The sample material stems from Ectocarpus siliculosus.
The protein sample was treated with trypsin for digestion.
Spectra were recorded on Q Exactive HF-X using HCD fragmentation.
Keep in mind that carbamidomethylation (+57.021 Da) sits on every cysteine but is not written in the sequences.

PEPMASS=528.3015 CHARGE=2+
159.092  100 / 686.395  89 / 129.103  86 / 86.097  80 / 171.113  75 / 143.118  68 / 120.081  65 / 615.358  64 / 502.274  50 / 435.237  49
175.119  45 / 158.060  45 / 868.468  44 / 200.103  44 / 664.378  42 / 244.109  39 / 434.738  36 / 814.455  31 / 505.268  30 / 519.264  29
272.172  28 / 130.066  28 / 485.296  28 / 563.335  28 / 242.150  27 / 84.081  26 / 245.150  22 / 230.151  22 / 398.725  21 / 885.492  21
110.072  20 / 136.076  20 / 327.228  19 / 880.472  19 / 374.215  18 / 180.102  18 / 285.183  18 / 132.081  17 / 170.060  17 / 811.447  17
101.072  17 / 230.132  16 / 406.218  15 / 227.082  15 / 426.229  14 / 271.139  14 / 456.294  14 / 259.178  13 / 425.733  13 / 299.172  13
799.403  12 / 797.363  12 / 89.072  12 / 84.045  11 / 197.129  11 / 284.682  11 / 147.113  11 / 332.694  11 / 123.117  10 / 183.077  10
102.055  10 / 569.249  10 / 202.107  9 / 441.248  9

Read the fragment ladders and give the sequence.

Given a precursor m/z of 528.3015 and a charge of 2+, the neutral mass equals 1054.588 Da.

From a start of water plus a proton (19.018), the y ions read from the C-terminal end:
y1 175.119: +156.101 = R
y3 374.215: +199.096 = a gap consistent with A + Q
y4 502.274: +128.059 = Q
y5 615.358: +113.084 = L/I
y6 686.395: +71.037 = A
y7 814.455: +128.060 = Q
y8 885.492: +71.037 = A
Mass difference, last y ion to MH+: 170.10 = a gap consistent with A + V, or G + L/I

b series from the N-terminal end, starting value H+ (1.007):
b2 171.113: +170.106 = a gap consistent with A + V, or G + L/I
b3 242.150: +71.037 = A
b5 441.248: +199.098 = a gap consistent with A + Q

What the steps support is <170.106>AQALQ<199.096>R; they leave the rest open. L is written for L/I.

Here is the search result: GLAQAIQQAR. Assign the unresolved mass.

170.106 Da is GL, whose residues add up to 170.106.
199.096 Da is QA, whose residues add up to 199.096.
The peptide's calculated mass is 1054.588 Da.

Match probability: 0.99
Interpreted peaks:
175.119  y1
374.215  y3
502.274  y4
615.358  y5
686.395  y6
814.455  y7
885.492  y8
171.113  b2
242.150  b3
441.248  b5
868.468  y8-17
434.738  y8-17^2
664.378  b7-18
143.118  a2
271.139  internal AQA
84.045  Imm-Q-17
86.097  Imm-L/I
101.072  Imm-Q